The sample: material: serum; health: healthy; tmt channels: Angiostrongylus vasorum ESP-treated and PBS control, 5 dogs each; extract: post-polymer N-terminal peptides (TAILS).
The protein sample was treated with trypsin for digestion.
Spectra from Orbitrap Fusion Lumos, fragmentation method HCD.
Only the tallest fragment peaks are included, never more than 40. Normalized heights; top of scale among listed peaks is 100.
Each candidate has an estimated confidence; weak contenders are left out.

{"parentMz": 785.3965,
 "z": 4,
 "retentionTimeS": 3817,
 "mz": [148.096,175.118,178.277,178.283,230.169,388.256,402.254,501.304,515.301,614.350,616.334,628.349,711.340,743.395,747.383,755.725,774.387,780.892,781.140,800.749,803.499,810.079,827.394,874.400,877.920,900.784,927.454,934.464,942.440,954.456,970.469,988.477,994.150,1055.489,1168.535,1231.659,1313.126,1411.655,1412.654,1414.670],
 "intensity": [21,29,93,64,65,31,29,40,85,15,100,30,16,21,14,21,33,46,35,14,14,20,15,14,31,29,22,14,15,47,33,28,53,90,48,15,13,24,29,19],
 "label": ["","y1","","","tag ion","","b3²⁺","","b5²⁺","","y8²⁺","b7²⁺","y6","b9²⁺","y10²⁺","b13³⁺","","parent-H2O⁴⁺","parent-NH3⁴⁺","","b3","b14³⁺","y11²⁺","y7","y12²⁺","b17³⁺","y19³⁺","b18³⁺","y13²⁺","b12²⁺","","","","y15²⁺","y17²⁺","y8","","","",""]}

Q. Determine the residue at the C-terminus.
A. Arginine [R].

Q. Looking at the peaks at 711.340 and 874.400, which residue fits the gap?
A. Difference 163.060, in line with tyrosine (Y) (residue mass 163.063).

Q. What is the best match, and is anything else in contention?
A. (+229.16)-ESK(+229.16)PEPEETC(+57.02)FDK(+229.16)YTGNTYR, 0.99

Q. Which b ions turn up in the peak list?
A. b3, b5, b7, b9, b12, b13, b14, b17 and b18.

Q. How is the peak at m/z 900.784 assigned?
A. The annotation at m/z 900.784 is b17³⁺, which stands for the first 17 residues (ESKPEPEETCFDKYTGN), charge 3+.